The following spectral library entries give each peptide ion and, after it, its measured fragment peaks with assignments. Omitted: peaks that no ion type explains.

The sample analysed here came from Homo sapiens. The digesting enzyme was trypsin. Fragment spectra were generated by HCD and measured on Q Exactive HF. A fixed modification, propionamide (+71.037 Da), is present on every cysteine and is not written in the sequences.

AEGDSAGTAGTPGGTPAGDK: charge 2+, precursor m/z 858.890
'129.102': 48 [y1-H2O] | '173.092': 71 [a2] | '201.088': 121 [b2] | '319.162': 65 [y3] | '341.148': 52 [internal PAGD] |
'373.138': 67 [b4] | '442.153': 45 [b5-H2O] | '460.163': 59 [b5] | '487.252': 494 [y5] | '513.190': 62 [b6-H2O] |
'531.204': 75 [b6] | '671.265': 103 [b8-H2O] | '702.348': 65 [y8] | '742.293': 85 [b9-H2O] | '760.300': 48 [b9] |
'781.389': 79 [y9-H2O] | '799.396': 999 [y9] | '849.894': 93 [p-H2O^2] | '900.437': 124 [y10] | '918.366': 47 [b11] |
'939.454': 81 [y11-H2O] | '957.463': 528 [y11] | '1028.501': 368 [y12] | '1129.546': 162 [y13] | '1168.556': 123 [y14-H2O] |
'1186.571': 431 [y14] | '1257.608': 134 [y15] | '1344.641': 64 [y16]
ID confidence: confident

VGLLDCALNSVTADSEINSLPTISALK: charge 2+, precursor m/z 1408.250
'270.181': 58 [b3] | '399.226': 60 [internal GLLD] | '418.266': 234 [y4] | '498.298': 48 [b5] | '531.351': 52 [y5] |
'583.349': 51 [internal PTISAL] | '729.451': 999 [y7] | '743.375': 137 [b7] | '842.538': 105 [y8] | '856.462': 92 [b8] |
'929.574': 103 [y9] | '953.487': 50 [b9-NH3] | '970.500': 78 [b9] | '1039.529': 61 [b10-H2O] | '1040.515': 47 [b10-NH3] |
'1043.613': 188 [y10] | '1057.534': 75 [b10] | '1138.591': 62 [b11-H2O] | '1156.689': 119 [y11] | '1372.771': 175 [y13] |
'1487.801': 202 [y14] | '1558.834': 193 [y15] | '1641.851': 56 [y16-H2O] | '1659.881': 491 [y16] | '1758.951': 151 [y17] |
'1845.998': 201 [y18] | '1943.011': 69 [y19-NH3] | '1960.038': 243 [y19] | '2073.121': 126 [y20] | '2144.151': 63 [y21]
ID confidence: confident

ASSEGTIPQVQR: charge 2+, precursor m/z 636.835
'101.071': 28 [imm. Q] | '102.055': 39 [imm. E] | '159.076': 46 [b2] | '175.119': 78 [y1] | '199.071': 33 [internal SE-H2O] |
'217.082': 46 [internal SE] | '226.118': 27 [internal PQ] | '228.099': 57 [b3-H2O] | '303.178': 32 [y2] | '357.141': 53 [b4-H2O] |
'375.149': 29 [b4] | '515.211': 67 [b6-H2O] | '627.357': 999 [y5] | '740.441': 142 [y6] | '841.489': 96 [y7] |
'898.512': 280 [y8] | '1027.550': 62 [y9]
ID confidence: confident

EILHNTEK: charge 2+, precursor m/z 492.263
'84.045': 95 [imm. E-H2O] | '84.081': 346 [imm. K-NH3] | '86.097': 679 [imm. L/I] | '102.055': 190 [a1] | '110.072': 339 [imm. H] |
'129.102': 406 [y1-H2O] | '130.086': 248 [y1-NH3] | '147.113': 420 [y1] | '215.139': 999 [a2] | '225.123': 108 [b2-H2O] |
'243.134': 334 [b2] | '251.151': 97 [internal LH] | '252.109': 86 [internal HN] | '258.146': 86 [y2-H2O] | '276.157': 55 [y2] |
'314.656': 332 [y5^2] | '365.196': 56 [internal LHN] | '371.199': 348 [y6^2] | '377.206': 61 [y3] | '427.739': 89 [y7^2] |
'475.264': 113 [b4-H2O] | '482.199': 90 [internal HNTE] | '483.259': 759 [p-H2O^2] | '589.306': 88 [b5-H2O] | '610.293': 76 [y5-H2O] |
'628.304': 516 [y5] | '690.356': 114 [b6-H2O] | '741.385': 570 [y6] | '819.394': 84 [b7-H2O]
ID confidence: confident